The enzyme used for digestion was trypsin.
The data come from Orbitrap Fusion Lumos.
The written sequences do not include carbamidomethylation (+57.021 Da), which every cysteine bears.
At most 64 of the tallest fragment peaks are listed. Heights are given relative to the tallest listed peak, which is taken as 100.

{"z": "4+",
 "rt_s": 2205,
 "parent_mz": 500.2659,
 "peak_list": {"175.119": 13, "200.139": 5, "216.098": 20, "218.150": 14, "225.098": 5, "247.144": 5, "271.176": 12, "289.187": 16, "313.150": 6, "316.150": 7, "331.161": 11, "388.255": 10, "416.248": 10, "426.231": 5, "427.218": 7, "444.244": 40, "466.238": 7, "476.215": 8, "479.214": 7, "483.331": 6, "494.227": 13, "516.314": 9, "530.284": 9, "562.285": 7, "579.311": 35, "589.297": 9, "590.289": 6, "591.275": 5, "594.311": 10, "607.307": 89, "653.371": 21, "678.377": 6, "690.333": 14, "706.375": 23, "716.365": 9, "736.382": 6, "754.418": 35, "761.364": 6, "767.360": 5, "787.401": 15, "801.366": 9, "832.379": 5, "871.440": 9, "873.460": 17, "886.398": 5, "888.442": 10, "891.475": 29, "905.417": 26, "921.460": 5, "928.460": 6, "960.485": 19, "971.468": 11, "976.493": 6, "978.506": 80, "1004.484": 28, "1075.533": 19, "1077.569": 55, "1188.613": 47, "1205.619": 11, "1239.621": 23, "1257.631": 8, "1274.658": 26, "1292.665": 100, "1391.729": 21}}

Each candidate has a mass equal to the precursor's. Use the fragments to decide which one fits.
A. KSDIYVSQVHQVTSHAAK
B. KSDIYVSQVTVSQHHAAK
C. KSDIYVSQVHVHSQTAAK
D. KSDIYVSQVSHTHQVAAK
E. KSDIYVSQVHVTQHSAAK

KSDIYVSQVSHTHQVAAK, candidate D. b and y ions with a match: 14 for A, 13 for B, 14 for C, 18 for D and 14 for E.

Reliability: 99%
Labelled peaks:
y2-H2O	200.14
internal SQ	216.10
y2	218.15
internal SH	225.10
y3-H2O	271.18
y3	289.19
b3-H2O	313.15
internal SDI	316.15
b3	331.16
y4	388.26
a4	416.25
b4-H2O	426.23
b4-NH3	427.22
b4	444.24
internal THQV	466.24
internal SDIY	479.21
y5	516.31
y10-H2O++	530.28
a5	579.31
b5-H2O	589.30
b5-NH3	590.29
b16+++	594.31
b5	607.31
y6	653.37
a6	678.38
b6	706.38
y7	754.42
y8-H2O	873.46
y8	891.48
b8	921.46
y9-H2O	960.49
y9	978.51
y10	1077.57
y11-NH3	1188.61
y11	1205.62
y12-H2O	1274.66
y12	1292.67
y13	1391.73